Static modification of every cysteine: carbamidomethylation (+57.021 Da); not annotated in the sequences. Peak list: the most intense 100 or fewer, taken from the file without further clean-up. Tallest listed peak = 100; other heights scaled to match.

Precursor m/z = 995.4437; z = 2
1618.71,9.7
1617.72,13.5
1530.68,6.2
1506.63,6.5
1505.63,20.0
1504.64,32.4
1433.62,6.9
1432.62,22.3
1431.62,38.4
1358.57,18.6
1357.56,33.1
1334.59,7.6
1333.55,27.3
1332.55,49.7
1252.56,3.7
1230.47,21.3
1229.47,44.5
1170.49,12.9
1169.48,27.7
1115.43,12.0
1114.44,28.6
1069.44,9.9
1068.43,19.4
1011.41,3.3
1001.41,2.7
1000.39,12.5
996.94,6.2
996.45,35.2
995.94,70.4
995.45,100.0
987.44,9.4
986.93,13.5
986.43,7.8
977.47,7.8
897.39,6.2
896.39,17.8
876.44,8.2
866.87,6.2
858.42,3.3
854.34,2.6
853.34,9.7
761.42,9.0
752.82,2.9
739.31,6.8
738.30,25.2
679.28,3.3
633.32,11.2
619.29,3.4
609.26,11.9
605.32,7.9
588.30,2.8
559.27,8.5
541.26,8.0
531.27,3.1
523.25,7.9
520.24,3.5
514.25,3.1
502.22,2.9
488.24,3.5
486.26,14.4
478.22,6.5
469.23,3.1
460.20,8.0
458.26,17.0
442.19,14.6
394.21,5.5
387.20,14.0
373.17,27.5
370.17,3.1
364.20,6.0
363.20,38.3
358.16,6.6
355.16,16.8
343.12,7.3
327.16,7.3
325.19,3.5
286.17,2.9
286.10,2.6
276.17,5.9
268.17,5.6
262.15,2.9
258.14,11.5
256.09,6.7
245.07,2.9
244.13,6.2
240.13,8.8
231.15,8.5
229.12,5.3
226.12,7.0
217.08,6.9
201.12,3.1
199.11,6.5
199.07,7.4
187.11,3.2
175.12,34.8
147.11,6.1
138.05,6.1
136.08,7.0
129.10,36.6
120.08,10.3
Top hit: KEDIFKDNFDEMDTSR [confident, 99%]
Mods: none; Backbone bonds with an ion: 14 of 15; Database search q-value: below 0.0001; Source protein: Tubulin gamma-1 chain (Tubg1, P83887); Taxon: Mus musculus; Observed mass: 1988.873 Da; Residues the ladder does not order: K1-E2
Assigned peaks: 120.08 is imm(F), 175.12 is y1, 199.07 is DT-H2O internal, 201.12 is DI-CO internal, 217.08 is DT internal, 229.12 is DI internal, 240.13 is b2-H2O, 244.13 is KD internal, 245.07 is ED internal, 258.14 is b2, 262.15 is y2, 276.17 is FK internal, 355.16 is b3-H2O, 358.16 is EDI internal, 363.20 is y3, 364.20 is y3+i, 373.17 is b3, 458.26 is a4, 460.20 is y4-H2O, 469.23 is b4-NH3, 478.22 is y4, 486.26 is b4, 605.32 is a5, 609.26 is y5, 633.32 is b5, 679.28 is y11^2, 738.30 is y6, 739.31 is y6+i, 752.82 is y12^2, 761.42 is b6, 853.34 is y7, 854.34 is y7+i, 858.42 is b7-H2O, 866.87 is y14^2, 876.44 is b7, 986.43 is p-H2O^2, 986.93 is p-NH3^2, 987.44 is p-NH3^2+i, 1000.39 is y8, 1114.44 is y9, 1229.47 is y10, 1230.47 is y10+i, 1252.56 is b10, 1357.56 is y11, 1358.57 is y11+i, 1504.64 is y12, 1617.72 is y13

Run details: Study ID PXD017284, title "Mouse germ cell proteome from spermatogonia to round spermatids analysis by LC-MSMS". The origin of the sample is Mus musculus. Conditions of this sample: material: male germ cells; fraction: fraction 1. The peptides come from proteins digested with trypsin. Fragmentation was carried out by HCD, with Q Exactive HF as the instrument.